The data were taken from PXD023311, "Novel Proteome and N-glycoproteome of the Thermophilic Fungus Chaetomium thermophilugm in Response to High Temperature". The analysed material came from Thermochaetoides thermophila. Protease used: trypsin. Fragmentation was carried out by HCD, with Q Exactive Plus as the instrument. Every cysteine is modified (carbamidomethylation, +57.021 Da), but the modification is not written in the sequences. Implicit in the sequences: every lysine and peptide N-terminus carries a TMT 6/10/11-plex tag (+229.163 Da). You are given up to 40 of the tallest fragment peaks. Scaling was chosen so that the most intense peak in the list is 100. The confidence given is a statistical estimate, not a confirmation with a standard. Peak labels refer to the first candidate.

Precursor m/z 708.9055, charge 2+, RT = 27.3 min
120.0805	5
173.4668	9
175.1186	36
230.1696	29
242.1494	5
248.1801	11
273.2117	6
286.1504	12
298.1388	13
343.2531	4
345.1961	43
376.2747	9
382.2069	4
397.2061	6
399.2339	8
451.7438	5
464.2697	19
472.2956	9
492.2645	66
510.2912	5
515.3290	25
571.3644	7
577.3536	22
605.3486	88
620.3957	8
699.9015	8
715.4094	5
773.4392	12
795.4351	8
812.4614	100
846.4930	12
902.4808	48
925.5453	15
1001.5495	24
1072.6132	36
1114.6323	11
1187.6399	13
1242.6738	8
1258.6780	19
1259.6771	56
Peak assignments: imm. F (120.0805); y(1) (175.1186); cleaved tag (230.1696); internal LQ (242.1494); y(2)-17 (286.1504); internal PAE (298.1388); b(1) (345.1961); internal PAEV (397.2061); y(3)-17 (399.2339); a(2) (464.2697); b(2) (492.2645); internal PAEVL (510.2912); y(4) (515.3290); a(3) (577.3536); b(3) (605.3486); precursor-18^2+ (699.9015); y(6) (715.4094); b(5) (773.4392); y(7)-17 (795.4351); y(7) (812.4614); b(6) (902.4808); y(8) (925.5453); b(7) (1001.5495); y(9) (1072.6132); b(8) (1114.6323)
Ranked matches:
  DFIPAEVLQR [firm]
Elemental formula: C62[13C]4H106N15[15N]O18; Mass error: -0.8 ppm; Intensity explained: 78%; Protein match: Ubiquitin-like domain-containing protein (CTHT_0006060, G0RYB1); Precursor neutral mass: 1415.796 Da